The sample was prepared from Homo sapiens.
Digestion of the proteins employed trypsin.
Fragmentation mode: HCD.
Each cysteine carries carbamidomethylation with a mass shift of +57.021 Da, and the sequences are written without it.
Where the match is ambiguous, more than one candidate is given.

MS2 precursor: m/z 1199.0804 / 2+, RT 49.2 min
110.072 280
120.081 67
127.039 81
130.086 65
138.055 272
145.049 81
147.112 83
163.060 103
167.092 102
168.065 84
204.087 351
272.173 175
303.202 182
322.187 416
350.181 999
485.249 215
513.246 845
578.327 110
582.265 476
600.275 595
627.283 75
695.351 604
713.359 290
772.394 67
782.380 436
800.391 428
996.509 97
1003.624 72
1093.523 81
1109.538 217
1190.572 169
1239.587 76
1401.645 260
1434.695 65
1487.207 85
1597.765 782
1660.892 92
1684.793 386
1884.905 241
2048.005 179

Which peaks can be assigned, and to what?
- y1 +K, 147.112
- y3 +GV, 303.202
- y5 +FQ, 578.327
- y10, 1109.538
- y12 +YE, 1401.645
- y14 +PV, 1597.765
- y15 +S, 1684.793
- y17 +SL, 1884.905
- b3 +(+42.01)-LGH, 350.181
- b4 +Y, 513.246
- b5 +S, 600.275
- b6 +L, 713.359
- b7 +S, 800.391
- b9 +PV, 996.509
- y1-NH3, 130.086
- b5-H2O, 582.265
- b6-H2O, 695.351
- b7-H2O, 782.380
- a3, 322.187
- a4, 485.249
- a7, 772.394
- precursor-NH3 2+, 1190.572
- imm(H), 110.072
- imm(F), 120.081

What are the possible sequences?
#1 (+42.01)-LGHYSLSPVYESGQQMFQGVK | firm

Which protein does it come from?
Kallikrein-5 (KLK5, Q9Y337), residues 118 to 138.

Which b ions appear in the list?
b3, b4, b5, b6, b7 and b9.